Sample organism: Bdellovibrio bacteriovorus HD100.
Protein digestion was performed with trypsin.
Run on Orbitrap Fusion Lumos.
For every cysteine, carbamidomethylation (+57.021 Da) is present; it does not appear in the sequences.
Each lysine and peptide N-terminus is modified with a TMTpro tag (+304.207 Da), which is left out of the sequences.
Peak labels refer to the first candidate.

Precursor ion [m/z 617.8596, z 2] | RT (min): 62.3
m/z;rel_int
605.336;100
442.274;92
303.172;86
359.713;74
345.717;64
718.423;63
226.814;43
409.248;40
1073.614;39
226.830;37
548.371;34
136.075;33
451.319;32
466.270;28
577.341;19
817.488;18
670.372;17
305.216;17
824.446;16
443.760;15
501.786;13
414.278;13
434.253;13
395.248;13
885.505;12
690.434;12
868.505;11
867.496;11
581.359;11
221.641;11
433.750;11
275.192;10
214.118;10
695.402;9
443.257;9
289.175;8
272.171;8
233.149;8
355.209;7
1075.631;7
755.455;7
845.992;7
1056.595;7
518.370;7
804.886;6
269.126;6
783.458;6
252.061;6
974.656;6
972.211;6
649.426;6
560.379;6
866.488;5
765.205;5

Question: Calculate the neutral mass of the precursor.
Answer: First m/z − 1.00728, then × 2: 1233.705 Da.

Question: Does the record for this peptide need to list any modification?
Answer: No, there is none to report.

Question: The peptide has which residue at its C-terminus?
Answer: Leucine or isoleucine [L/I].

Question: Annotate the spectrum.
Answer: {"y2": 233.149, "b1": 442.274, "b2": 605.336, "b3": 718.423, "b4": 817.488, "b4²⁺": 409.248, "b5²⁺": 466.270, "b6²⁺": 501.786, "a1": 414.278, "a2": 577.341, "imm. Y": 136.075, "tag ion": 305.216}

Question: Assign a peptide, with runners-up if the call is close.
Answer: HYIVNATL (very likely)

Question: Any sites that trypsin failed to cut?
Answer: It has none.

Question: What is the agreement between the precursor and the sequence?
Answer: The calculated m/z comes out at 617.8594, for an error of +0.4 ppm.

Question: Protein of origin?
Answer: DNA repair protein RecO (Bd3065, Q6MIT3), residues 179 to 186.